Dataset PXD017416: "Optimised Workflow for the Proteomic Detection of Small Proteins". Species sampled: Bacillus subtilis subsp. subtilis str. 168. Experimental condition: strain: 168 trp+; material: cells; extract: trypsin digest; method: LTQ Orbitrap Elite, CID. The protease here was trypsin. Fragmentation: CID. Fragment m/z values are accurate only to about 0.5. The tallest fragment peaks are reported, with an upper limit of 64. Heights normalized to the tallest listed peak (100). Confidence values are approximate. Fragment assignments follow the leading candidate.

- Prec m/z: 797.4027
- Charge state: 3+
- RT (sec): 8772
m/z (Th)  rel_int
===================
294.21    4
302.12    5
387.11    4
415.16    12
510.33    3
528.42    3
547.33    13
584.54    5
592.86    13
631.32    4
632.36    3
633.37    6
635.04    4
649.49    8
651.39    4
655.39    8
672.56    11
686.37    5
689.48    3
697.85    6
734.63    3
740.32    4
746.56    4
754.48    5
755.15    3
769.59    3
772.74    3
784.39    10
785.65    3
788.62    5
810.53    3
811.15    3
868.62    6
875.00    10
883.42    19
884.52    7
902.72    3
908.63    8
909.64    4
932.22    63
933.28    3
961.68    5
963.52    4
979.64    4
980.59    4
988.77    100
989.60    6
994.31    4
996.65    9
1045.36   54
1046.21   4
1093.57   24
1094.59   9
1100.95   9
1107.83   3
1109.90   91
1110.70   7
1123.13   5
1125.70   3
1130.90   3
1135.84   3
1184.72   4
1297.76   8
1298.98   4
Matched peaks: y2 +FK 294.21 | y5 +MDD 655.39 | y6 +E 784.39 | y7 +V 883.42 | y8 +I 996.65 | y9 +P 1093.57 | y9^2 547.33 | y11^2 +HL 672.56 | y13^2 +YL 810.53 | y14^2 +E 875.00 | y15^2 +N 932.22 | y16^2 +I 988.77 | y17^2 +I 1045.36 | y18^2 +E 1109.90 | b3 +TAE 302.12 | b4 +I 415.16 | b5 +I 528.42 | b10 1184.72 | b10^2 592.86 | b11 +L 1297.76 | b11^2 649.49 | b15^2 868.62 | b5-H2O 510.33 | y18-H2O^2 or y18-NH3^2 1100.95 | y7 13C 884.52 | y9 13C 1094.59
Best match: TAEIINEYLHLPIVEMDDFK (high, 99%)
Chemical formula: C109H168N24O34S
Calculated monoisotopic mass: 2389.1875 Da
Matched intensity: 77%
Bonds covered: 14 of 19
Measured neutral mass: 2389.186 Da
Stretches of unproven order: T1-A2, Y8-L9, M16-D18, F19-K20